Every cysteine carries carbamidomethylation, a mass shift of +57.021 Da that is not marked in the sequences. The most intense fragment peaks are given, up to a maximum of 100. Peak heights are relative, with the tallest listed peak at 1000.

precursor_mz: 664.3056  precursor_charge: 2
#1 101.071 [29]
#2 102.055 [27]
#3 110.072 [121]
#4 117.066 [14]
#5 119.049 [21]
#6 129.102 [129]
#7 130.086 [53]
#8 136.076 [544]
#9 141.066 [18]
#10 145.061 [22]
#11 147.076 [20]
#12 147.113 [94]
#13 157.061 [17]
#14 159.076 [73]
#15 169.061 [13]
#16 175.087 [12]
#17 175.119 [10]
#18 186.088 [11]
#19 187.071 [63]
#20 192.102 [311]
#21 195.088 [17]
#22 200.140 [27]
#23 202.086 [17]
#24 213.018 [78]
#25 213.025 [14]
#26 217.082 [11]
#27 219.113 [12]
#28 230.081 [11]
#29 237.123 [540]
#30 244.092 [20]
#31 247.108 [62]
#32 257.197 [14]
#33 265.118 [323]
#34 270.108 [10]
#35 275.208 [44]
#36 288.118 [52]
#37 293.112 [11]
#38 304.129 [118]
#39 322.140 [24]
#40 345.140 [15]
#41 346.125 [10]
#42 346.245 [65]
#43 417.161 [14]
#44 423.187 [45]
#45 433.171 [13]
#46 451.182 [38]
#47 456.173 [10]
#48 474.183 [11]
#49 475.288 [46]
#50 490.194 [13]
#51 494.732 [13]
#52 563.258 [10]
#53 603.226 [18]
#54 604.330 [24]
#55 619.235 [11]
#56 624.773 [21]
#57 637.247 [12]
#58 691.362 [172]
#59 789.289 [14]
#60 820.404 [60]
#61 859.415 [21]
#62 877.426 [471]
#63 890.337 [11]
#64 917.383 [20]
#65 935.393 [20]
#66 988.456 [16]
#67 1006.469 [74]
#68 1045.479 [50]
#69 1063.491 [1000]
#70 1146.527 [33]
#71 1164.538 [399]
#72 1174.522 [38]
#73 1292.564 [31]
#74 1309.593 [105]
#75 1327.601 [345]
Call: YTGEGESEEAKK [secure]
Calculated monoisotopic mass: 1326.5939 Da | Error: +2.0 ppm | Matched intensity: 83% | Backbone bonds with an ion: 11 of 11 | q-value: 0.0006 | Precursor neutral mass: 1326.597 Da | Residues whose order the peaks leave open: none
Matched peaks: 102.06 is Imm-E, 129.10 is y_1-H2O, 130.09 is y_1-NH3, 136.08 is Imm-Y, 141.07 is int(TG-H2O), 147.11 is y_1, 159.08 is int(TG), 169.06 is int(GE-H2O), 187.07 is int(GE), 200.14 is int(AK), 217.08 is int(ES), 237.12 is a_2, 244.09 is int(GEG), 247.11 is b_2-H2O, 257.20 is y_2-H2O, 265.12 is b_2, 270.11 is int(TGE-H2O), 275.21 is y_2, 288.12 is int(TGE), 304.13 is b_3-H2O, 322.14 is b_3, 345.14 is int(TGEG), 346.13 is int(ESE), 346.25 is y_3, 417.16 is int(SEEA), 423.19 is a_4, 433.17 is b_4-H2O, 451.18 is b_4, 475.29 is y_4, 490.19 is b_5-H2O, 494.73 is y_9-H2O²⁺, 604.33 is y_5, 619.24 is b_6-H2O, 637.25 is b_6, 691.36 is y_6, 820.40 is y_7, 859.42 is y_8-H2O, 877.43 is y_8, 988.46 is y_9-H2O, 1006.47 is y_9, 1045.48 is y_10-H2O, 1063.49 is y_10, 1146.53 is y_11-H2O, 1164.54 is y_11, 1327.60 is p

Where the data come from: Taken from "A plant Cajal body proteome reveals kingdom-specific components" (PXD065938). Sample organism: Nicotiana benthamiana. Protease: trypsin. The peak lists were processed by MaxQuant, which moves fragments of known charge to their 1+ m/z.